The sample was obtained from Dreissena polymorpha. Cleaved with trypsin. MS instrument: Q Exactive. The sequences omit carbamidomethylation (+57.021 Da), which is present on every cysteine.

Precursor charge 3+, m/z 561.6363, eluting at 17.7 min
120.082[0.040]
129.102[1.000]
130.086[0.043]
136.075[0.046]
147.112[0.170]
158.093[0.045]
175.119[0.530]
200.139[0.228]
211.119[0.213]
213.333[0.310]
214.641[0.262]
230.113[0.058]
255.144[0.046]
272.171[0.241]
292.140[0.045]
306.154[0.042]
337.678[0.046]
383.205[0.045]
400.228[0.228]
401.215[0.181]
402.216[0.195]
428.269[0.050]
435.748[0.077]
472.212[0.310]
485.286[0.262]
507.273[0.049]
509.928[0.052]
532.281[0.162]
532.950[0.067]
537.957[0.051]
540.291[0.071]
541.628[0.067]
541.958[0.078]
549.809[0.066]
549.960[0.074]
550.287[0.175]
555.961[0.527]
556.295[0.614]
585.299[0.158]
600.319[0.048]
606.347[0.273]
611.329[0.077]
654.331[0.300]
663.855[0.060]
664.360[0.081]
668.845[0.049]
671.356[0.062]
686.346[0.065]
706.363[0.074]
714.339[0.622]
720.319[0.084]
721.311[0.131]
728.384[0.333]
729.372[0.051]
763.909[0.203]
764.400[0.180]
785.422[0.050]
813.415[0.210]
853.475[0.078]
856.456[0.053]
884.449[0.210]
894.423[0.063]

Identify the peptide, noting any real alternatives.
AREDIEVAKNERPR - 0.99

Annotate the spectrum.
158.093 y1-NH3, 175.119 y1, 200.139 AK internal, 211.119 b2-NH3, 214.641 y3++, 255.144 y2-NH3, 272.171 y2, 383.205 ERP internal, 400.228 y6++, 428.269 y3, 435.748 y7++, 472.212 b4, 485.286 y8++, 537.957 y13+++, 540.291 y4-NH3, 549.809 y9++, 555.961 precursor-NH3+++, 556.295 precursor-NH3+++ M+1, 585.299 b5, 606.347 y10++, 654.331 y5-NH3, 663.855 y11++, 664.360 y11++ M+1, 671.356 y5, 686.346 a6, 706.363 b12++, 714.339 b6, 728.384 y12++, 813.415 b7, 853.475 y7-NH3, 856.456 a8, 884.449 b8